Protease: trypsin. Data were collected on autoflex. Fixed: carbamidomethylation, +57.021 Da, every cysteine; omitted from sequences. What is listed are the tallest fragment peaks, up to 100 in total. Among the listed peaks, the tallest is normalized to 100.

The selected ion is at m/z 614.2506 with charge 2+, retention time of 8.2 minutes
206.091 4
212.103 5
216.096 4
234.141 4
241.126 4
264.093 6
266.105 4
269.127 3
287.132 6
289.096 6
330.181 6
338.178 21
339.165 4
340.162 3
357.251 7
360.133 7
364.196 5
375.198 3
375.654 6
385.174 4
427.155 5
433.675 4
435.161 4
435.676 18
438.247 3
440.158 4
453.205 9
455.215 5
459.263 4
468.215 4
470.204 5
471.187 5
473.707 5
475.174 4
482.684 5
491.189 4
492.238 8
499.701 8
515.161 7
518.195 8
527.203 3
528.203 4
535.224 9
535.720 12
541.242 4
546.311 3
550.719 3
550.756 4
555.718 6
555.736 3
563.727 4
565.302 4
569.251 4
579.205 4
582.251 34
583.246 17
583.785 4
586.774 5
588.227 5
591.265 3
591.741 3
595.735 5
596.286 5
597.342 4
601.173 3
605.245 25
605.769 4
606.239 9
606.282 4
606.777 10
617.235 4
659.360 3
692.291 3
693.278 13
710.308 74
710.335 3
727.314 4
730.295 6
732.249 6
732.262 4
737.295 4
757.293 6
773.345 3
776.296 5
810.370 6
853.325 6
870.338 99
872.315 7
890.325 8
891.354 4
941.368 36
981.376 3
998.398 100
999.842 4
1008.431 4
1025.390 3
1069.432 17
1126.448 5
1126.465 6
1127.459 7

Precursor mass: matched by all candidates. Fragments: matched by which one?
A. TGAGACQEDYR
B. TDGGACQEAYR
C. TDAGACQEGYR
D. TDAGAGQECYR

TGAGACQEDYR, choice A.

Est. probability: 99%
Fragment ions: 212.103 -> b3-H2O, 269.127 -> b4-H2O, 287.132 -> b4, 289.096 -> internal-CQ, 338.178 -> y2, 340.162 -> b5-H2O, 360.133 -> internal-ACQ, 427.155 -> y6-NH3²⁺, 435.676 -> y6²⁺, 453.205 -> y3, 471.187 -> y7²⁺, 491.189 -> y8-NH3²⁺, 499.701 -> y8²⁺, 518.195 -> b6, 535.224 -> y9²⁺, 563.727 -> y10²⁺, 582.251 -> y4, 605.245 -> precursor-H2O²⁺, 692.291 -> y5-H2O, 693.278 -> y5-NH3, 710.308 -> y5, 757.293 -> b8-H2O, 853.325 -> y6-NH3, 870.338 -> y6, 872.315 -> b9-H2O, 890.325 -> b9, 941.368 -> y7, 981.376 -> y8-NH3, 998.398 -> y8, 1069.432 -> y9, 1126.465 -> y10, 1127.459 -> y10 M+1